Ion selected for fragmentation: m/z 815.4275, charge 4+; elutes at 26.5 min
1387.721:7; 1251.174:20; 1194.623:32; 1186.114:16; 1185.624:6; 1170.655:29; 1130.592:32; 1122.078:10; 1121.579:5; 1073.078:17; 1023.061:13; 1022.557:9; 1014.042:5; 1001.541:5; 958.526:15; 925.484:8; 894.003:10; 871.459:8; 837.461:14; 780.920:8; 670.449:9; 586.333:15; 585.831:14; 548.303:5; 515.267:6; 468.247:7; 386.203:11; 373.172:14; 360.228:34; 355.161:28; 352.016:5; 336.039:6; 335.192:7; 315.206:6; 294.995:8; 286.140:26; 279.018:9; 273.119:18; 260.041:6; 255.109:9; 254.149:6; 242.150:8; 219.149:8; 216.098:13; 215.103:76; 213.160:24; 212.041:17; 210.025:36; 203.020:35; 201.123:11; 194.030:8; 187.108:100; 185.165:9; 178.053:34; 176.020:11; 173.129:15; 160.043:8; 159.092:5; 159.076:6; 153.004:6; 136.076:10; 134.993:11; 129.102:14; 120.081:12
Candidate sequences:
* DVASLGSQLQDTQELLQEETRQKLNVSTK - confident
Calculated monoisotopic mass: 3257.6739 Da; Error: +2.1 ppm; Explained intensity: 59%; Cleavages seen: 14 of 28; From protein: Myosin-11 (Myh11, O08638); Protein's organism: Mus musculus; Precursor neutral mass: 3257.681 Da; Order not shown by the fragments: D1-V2, L5-Q8, Q17-L24, N25-V26, S27-K29
Fragment ions: 187.11 a2 | 215.10 b2 | 1130.59 y19++ | 1194.62 y20++ | 355.16 b4-H2O | 286.14 b3 | 1251.17 y21++ | 273.12 int(GSQ) | 1073.08 y18++ | 1186.11 y20-NH3++ | 958.53 y16++ | 173.13 int(SL-CO) | 373.17 b4 | 837.46 y14++ | 129.10 y1-H2O | 216.10 int(SQ) | 1023.06 y17++ isotope | 386.20 int(LGSQ) | 201.12 int(SL) | 1122.08 y19-NH3++ | 894.00 y15++ | 255.11 int(GSQ-H2O) | 1022.56 y17++ | 780.92 y13++ | 871.46 b9 | 242.15 int(QL) | 335.19 y3 | 468.25 b5-H2O | 159.08 int(AS) | 1185.62 y20-H2O++ | 1121.58 y19-H2O++ | 548.30 y5 | 1014.04 y17-NH3++

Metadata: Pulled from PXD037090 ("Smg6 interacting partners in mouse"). The biological source of the sample is Mus musculus. Conditions of this sample: material: testis lysate; treatment: immunoprecipitation with anti-SMG6. The proteins had been digested by trypsin. Instrument: LTQ Orbitrap Elite, HCD.